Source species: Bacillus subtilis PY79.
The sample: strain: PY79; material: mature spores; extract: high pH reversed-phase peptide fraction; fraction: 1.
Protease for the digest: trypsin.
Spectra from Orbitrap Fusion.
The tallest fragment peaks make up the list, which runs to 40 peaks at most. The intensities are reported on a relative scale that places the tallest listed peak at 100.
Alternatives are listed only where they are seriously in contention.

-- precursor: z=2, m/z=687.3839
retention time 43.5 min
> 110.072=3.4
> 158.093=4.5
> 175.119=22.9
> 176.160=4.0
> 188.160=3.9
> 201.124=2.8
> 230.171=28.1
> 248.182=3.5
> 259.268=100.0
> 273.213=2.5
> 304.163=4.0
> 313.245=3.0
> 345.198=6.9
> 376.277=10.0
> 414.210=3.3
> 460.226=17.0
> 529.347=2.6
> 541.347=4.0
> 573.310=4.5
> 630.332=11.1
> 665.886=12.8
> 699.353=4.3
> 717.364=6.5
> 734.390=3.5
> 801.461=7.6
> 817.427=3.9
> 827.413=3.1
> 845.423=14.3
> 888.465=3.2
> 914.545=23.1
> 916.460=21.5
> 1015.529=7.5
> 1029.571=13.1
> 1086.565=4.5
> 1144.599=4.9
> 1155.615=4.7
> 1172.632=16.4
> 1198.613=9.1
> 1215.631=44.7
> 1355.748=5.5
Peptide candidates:
1. [TMT6plex]-DDLGSQAVALR: almost certain, 99%
PTMs: a TMT 6/10/11-plex tag on the N-terminus | Formula: C55[13C]4H101N16[15N]O20 | Precursor error: +1.4 ppm | Share of listed intensity explained: 46% | Cleavages seen: 10 of 10 | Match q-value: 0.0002 | Order not fixed by the main ion series: none
Explained peaks: 158.093 is y1-NH3 | 175.119 is y1 | 230.171 is intact tag | 345.198 is b1 | 460.226 is b2 | 529.347 is y5 | 573.310 is b3 | 630.332 is b4 | 699.353 is b5-H2O | 717.364 is b5 | 801.461 is y8 | 817.427 is a6 | 827.413 is b6-H2O | 845.423 is b6 | 888.465 is a7 | 914.545 is y9 | 916.460 is b7 | 1015.529 is b8 | 1029.571 is y10 | 1086.565 is b9